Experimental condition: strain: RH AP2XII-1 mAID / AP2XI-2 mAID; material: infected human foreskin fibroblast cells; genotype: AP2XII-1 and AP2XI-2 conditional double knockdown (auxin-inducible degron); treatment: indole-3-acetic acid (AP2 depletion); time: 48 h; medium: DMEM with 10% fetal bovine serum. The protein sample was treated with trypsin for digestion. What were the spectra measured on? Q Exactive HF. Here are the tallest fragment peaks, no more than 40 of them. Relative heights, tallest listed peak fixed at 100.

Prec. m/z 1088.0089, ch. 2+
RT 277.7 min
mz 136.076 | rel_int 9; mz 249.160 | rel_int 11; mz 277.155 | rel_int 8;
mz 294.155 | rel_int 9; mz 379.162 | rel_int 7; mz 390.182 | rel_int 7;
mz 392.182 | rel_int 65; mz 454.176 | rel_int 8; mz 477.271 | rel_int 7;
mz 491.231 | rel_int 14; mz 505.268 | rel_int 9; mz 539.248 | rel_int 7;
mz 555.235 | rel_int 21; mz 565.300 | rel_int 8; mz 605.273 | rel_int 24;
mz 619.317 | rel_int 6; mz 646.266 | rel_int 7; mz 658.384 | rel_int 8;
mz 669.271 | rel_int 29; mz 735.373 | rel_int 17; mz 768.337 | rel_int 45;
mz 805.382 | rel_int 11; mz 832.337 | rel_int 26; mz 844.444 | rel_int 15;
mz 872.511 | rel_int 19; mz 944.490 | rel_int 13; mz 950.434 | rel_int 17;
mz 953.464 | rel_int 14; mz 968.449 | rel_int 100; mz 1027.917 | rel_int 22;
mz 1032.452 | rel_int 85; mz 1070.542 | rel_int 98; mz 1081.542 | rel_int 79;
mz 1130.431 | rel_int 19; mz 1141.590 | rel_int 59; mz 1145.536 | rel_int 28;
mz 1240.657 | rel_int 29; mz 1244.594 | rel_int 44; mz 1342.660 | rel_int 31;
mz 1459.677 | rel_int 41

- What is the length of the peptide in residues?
  17 residues in total.

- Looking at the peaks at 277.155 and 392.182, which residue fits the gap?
  Spacing 115.027 -> aspartate (D), residue mass 115.027.

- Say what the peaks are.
  y3 +C(+57.02)M(+15.99)K = 454.176, y4 +T = 555.235, y5 +N = 669.271, y6 +Y = 832.337, y8 +SL = 1032.452, y9 +I = 1145.536, b2 +YL = 277.155, b3 +D = 392.182, b4 +L = 505.268, y3-CH4SO = 390.182, y4-CH4SO = 491.231, y5-CH4SO = 605.273, y6-CH4SO = 768.337, y8-CH4SO = 968.449, y9-CH4SO = 1081.542, y10-CH4SO = 1244.594, b6-H2O = 735.373, a2 = 249.160, a4 = 477.271, TNY internal = 379.162, immonium Y = 136.076

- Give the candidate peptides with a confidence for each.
  YLDLFTNYISLYNTC(+57.02)M(+15.99)K (99%)

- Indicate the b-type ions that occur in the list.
  b2, b3 and b4.

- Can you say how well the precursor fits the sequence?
  Compared with the calculated m/z (1088.0105), the error amounts to -1.5 ppm.